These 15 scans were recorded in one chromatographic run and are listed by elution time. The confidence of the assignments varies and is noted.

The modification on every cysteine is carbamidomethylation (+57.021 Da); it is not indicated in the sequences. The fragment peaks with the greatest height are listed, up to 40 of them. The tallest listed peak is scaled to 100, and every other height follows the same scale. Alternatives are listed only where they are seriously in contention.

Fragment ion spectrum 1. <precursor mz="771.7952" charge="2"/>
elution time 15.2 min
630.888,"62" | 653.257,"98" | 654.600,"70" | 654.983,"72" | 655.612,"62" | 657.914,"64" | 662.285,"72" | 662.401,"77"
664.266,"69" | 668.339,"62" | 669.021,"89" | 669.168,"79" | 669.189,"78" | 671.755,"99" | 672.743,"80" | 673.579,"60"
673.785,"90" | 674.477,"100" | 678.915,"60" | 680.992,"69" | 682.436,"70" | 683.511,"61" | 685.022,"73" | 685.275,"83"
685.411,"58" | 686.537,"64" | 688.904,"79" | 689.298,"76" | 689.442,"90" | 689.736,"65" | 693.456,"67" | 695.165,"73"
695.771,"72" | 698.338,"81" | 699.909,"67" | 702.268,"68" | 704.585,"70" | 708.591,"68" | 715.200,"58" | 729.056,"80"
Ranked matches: none found
Observed mass: 1541.576 Da

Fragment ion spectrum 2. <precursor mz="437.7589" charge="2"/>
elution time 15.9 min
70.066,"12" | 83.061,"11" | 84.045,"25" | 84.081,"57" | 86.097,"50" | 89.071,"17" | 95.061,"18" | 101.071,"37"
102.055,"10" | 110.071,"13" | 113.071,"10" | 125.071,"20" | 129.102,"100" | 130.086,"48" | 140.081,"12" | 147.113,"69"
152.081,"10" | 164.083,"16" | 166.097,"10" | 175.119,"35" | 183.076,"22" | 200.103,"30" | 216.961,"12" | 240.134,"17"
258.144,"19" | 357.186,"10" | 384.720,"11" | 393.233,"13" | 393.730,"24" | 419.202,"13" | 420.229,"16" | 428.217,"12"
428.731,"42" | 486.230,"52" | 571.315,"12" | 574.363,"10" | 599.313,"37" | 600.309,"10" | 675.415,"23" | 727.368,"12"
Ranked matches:
1. AQTTGLRK (possible, 50%)
Observed mass: 873.503 Da
Annotation:
  147.113 y1
  574.363 y5
  675.415 y6
  200.103 b2
  129.102 y1-H2O
  130.086 y1-NH3
  393.233 y7-H2O^2+
  393.730 y7-NH3^2+
  183.076 b2-NH3
  84.045 immonium Q-NH3
  84.081 immonium K-NH3
  86.097 immonium L/I
  101.071 immonium Q

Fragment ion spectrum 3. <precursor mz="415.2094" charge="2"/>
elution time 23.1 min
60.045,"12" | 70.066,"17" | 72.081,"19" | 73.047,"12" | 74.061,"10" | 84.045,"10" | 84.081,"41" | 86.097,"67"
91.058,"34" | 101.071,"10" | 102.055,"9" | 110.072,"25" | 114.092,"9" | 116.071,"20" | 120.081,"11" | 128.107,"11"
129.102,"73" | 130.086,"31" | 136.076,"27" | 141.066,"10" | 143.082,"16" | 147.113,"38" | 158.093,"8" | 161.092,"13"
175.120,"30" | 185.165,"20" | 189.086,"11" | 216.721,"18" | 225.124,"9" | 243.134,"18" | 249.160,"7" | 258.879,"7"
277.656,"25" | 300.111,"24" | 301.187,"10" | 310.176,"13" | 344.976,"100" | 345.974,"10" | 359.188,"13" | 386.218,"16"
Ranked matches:
1. STM[Oxidation]AIYK (possible, 45%)
Observed mass: 828.404 Da
Annotation:
  147.113 y1
  310.176 y2
  189.086 b2
  129.102 y1-H2O
  130.086 y1-NH3
  60.045 a1
  161.092 a2
  74.061 immonium T
  84.081 immonium K-NH3
  86.097 immonium L/I
  136.076 immonium Y

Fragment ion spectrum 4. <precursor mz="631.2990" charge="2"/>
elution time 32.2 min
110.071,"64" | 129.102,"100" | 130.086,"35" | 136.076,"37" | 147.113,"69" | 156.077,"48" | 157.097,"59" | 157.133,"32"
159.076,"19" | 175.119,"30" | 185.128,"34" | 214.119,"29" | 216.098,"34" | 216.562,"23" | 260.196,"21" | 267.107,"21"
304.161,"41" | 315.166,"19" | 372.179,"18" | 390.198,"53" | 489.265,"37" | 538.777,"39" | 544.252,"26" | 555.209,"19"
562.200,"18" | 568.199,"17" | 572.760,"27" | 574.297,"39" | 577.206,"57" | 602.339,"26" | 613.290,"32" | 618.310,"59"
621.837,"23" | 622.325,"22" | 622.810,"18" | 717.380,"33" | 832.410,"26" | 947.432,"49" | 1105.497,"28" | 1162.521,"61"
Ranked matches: no peptide assigned
Observed mass: 1260.583 Da

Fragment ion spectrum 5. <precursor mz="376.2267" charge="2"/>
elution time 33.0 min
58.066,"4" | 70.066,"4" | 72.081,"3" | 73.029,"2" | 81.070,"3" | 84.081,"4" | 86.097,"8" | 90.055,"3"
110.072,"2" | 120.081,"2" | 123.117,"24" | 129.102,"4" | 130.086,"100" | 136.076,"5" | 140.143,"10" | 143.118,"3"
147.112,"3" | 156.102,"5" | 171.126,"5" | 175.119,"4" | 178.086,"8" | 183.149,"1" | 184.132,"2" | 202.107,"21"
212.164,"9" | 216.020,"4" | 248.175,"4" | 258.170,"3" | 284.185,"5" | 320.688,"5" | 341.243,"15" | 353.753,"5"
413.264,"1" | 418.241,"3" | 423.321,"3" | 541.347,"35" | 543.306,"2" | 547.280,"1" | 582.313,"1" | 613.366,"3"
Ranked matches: no confident match
Observed mass: 750.439 Da

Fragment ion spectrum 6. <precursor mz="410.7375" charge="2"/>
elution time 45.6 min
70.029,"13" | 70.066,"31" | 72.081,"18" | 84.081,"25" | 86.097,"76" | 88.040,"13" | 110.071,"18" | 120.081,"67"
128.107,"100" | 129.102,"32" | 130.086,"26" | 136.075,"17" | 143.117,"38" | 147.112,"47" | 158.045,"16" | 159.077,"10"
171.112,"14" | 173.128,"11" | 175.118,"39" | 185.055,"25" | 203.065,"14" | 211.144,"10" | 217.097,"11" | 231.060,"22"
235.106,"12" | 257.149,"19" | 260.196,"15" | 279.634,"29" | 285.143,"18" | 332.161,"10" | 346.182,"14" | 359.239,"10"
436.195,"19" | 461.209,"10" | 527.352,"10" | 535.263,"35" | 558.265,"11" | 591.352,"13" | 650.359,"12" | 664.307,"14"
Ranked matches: not identified
Observed mass: 819.460 Da

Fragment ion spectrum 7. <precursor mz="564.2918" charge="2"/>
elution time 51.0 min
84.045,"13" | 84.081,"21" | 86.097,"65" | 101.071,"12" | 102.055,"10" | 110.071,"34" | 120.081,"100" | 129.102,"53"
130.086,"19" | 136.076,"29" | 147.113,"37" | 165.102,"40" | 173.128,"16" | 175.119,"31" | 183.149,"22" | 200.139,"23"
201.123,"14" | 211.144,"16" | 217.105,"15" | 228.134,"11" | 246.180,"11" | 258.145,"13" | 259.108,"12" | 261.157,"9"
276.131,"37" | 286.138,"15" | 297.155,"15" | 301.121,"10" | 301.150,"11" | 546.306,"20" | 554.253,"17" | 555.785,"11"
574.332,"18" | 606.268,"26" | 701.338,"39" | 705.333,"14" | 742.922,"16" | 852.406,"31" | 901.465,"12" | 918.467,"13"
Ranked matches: no confident match
Observed mass: 1126.569 Da

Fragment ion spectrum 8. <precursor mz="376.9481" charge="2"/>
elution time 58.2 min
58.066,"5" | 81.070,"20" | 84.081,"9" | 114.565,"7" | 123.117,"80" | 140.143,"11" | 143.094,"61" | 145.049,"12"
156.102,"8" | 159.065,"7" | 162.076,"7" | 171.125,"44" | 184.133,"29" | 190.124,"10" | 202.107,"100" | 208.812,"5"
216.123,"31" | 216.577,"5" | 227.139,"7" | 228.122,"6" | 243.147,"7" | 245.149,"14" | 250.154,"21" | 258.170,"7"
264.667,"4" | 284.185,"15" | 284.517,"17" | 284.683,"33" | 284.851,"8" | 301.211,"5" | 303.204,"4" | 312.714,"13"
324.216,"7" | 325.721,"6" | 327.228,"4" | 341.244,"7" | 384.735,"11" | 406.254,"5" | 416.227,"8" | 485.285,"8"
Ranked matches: no reliable match
Observed mass: 751.882 Da

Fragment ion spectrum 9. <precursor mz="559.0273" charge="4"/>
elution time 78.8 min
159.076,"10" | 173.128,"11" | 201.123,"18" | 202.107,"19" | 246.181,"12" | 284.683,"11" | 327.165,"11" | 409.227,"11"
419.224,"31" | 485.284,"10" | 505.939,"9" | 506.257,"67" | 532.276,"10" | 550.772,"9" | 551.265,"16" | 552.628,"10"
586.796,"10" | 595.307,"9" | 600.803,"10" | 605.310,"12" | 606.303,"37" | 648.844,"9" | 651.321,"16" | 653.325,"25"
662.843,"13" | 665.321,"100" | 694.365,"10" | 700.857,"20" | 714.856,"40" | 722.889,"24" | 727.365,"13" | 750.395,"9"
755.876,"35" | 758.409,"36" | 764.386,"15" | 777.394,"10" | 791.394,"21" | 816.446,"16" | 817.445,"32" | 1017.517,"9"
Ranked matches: no confident match
Observed mass: 2232.080 Da

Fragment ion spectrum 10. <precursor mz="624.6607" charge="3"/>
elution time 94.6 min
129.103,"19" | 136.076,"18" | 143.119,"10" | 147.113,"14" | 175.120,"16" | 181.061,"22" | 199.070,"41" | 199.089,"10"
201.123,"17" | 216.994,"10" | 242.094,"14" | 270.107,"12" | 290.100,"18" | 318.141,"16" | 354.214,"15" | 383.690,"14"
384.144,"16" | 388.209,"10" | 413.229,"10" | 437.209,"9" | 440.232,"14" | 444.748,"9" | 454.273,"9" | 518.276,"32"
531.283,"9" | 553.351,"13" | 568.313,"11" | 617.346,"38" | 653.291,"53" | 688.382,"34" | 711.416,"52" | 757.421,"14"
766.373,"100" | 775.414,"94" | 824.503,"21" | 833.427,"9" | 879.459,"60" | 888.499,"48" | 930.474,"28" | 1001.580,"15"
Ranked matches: unknown
Observed mass: 1870.960 Da

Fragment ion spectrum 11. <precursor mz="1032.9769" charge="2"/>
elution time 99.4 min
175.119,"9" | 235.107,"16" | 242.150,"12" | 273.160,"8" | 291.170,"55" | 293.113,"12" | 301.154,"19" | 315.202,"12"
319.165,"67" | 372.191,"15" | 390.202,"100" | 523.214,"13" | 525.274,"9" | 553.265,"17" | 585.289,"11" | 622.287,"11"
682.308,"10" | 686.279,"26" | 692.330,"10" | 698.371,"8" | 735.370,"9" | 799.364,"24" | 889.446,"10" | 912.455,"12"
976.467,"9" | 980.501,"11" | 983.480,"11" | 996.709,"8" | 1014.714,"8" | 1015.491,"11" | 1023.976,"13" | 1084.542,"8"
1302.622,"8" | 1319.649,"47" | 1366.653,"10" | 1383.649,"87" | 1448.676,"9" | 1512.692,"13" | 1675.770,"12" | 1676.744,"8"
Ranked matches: no peptide assigned
Observed mass: 2063.939 Da

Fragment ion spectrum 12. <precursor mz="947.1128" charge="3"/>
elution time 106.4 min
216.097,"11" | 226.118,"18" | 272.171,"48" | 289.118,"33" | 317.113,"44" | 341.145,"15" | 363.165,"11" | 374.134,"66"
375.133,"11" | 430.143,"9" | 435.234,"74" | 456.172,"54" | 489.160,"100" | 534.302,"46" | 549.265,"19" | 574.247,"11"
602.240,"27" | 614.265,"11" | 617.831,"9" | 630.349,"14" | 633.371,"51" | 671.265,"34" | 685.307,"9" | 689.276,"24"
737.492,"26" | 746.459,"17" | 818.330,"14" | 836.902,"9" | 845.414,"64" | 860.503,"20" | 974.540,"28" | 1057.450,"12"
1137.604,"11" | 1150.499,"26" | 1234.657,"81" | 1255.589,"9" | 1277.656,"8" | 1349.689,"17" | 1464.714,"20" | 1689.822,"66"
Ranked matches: no confident match
Observed mass: 2838.317 Da

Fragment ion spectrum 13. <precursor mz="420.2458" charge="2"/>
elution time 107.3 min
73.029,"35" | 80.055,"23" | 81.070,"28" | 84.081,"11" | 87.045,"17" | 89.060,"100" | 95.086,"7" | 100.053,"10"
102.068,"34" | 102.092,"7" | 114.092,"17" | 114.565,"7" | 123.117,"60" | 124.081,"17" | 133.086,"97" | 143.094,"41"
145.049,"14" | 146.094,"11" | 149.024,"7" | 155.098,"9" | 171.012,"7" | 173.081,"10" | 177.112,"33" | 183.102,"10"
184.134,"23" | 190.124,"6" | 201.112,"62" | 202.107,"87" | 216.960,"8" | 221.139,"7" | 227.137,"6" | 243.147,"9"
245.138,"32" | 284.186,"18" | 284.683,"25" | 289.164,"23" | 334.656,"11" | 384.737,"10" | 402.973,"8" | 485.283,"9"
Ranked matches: no peptide assigned
Observed mass: 838.477 Da

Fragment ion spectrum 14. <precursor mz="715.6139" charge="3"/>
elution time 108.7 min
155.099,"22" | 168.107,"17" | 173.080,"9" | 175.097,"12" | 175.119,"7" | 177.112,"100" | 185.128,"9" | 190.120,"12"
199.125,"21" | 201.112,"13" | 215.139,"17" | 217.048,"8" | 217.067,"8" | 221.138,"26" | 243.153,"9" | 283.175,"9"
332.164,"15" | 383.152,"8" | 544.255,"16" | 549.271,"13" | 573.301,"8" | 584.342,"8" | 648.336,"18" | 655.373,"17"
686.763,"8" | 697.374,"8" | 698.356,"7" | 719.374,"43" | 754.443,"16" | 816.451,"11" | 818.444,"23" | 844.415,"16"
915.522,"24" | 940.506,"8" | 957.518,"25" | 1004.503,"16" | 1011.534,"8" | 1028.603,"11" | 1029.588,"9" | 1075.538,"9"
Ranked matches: not identified
Observed mass: 2143.820 Da

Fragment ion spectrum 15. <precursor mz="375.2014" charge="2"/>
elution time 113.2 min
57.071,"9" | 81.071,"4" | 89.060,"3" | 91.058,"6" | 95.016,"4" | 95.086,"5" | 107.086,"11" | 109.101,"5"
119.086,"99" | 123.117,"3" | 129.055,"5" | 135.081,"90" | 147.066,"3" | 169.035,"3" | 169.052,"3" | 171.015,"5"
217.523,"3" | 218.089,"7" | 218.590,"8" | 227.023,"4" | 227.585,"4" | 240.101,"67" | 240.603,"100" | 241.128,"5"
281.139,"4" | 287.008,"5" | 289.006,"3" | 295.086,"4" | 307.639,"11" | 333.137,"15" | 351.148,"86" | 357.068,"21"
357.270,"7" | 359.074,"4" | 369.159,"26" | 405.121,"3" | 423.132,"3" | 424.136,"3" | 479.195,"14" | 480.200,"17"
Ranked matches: unknown
Observed mass: 748.388 Da

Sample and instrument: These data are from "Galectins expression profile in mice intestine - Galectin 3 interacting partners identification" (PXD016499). The sample derives from Mus musculus. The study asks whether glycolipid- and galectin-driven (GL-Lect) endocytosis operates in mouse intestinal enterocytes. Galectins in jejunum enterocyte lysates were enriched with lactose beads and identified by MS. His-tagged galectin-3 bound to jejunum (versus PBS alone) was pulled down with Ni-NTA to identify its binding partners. Enzyme used for proteolysis: trypsin. MS/MS fragmentation: HCD.